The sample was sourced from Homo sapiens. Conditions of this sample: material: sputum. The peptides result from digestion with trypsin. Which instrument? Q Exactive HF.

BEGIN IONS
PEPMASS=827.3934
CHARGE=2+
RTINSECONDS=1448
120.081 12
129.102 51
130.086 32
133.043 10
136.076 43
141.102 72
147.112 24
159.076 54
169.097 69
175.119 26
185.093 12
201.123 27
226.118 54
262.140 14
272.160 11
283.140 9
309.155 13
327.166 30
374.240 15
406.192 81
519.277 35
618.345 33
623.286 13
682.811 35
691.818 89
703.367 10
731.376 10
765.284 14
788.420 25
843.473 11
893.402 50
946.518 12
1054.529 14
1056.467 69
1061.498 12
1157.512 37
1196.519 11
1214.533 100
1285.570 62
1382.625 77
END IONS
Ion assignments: y1 +K = 147.112, y2 +D = 262.140, y4 +SG = 406.192, y5 +I = 519.277, y6 +V = 618.345, y8 +C(+57.02)D = 893.402, y9 +Y = 1056.467, y10 +T = 1157.512, y11 +G = 1214.533, y12 +A = 1285.570, y13 +P = 1382.625, y13^2+ = 691.818, b2 +TG = 159.076, b3 +L = 272.160, y1-H2O = 129.102, y1-NH3 = 130.086, y11-H2O = 1196.519, y13-H2O^2+ = 682.811, internal PA-CO = 141.102, internal PA = 169.097, internal IS = 201.123, internal PAG = 226.118, internal PAGT = 327.166, immonium C(cam) = 133.043, immonium Y = 136.076
Possible peptides: {"TGLPAGTYC(+57.02)DVISGDK": "confident"}
Modified residues: carbamidomethylation on C9 | Theoretical neutral mass: 1652.7716 Da | Precursor error: +0.4 ppm | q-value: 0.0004 | Observed mass: 1652.772 Da | Residues the ladder does not order: T1-G2, C9-D10, S13-G14